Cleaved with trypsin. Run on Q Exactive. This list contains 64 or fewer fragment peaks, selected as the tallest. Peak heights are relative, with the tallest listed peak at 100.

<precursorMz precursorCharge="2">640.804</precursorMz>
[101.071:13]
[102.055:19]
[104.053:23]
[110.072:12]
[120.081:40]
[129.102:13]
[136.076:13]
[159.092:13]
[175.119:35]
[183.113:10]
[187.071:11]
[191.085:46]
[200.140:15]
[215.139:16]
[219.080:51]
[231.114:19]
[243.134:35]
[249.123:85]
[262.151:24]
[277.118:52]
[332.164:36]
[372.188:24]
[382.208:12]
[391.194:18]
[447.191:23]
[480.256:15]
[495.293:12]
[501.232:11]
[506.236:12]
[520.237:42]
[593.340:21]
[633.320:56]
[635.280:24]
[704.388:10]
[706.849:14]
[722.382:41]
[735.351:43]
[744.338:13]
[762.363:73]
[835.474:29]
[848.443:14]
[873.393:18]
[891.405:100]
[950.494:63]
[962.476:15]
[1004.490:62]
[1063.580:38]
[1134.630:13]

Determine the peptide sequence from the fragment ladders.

The precursor is at m/z 640.804, its charge is 2+, and its neutral mass is 1279.593 Da.

With water plus a proton (19.018) as the starting point, the y ladder from the C-terminus reads:
y1 175.119: +156.101 = R
y2 262.151: +87.032 = S
y3 391.194: +129.043 = E
y4 520.237: +129.043 = E
y5 633.320: +113.083 = L/I
y6 762.363: +129.043 = E
y7 891.405: +129.042 = E
y8 1004.490: +113.085 = L/I
End of the y ladder to MH+: 276.11 = a gap, perhaps E + F

Sequence with mass gaps: [276.11]LEELEESR. Each L may be isoleucine.

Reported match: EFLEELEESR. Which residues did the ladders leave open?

276.11 = EF (calculated 276.111)
Peptide mass: 1279.593 Da (calculated).

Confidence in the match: very strong
Assigned peaks:
102.055,a1
120.081,Imm-F
175.119,y1
215.139,int LE-CO
243.134,int LE
249.123,a2
262.151,y2
277.118,b2
372.188,b3-H2O
391.194,y3
501.232,b4-H2O
520.237,y4
633.320,y5
762.363,y6
873.393,y7-H2O
891.405,y7
1004.490,y8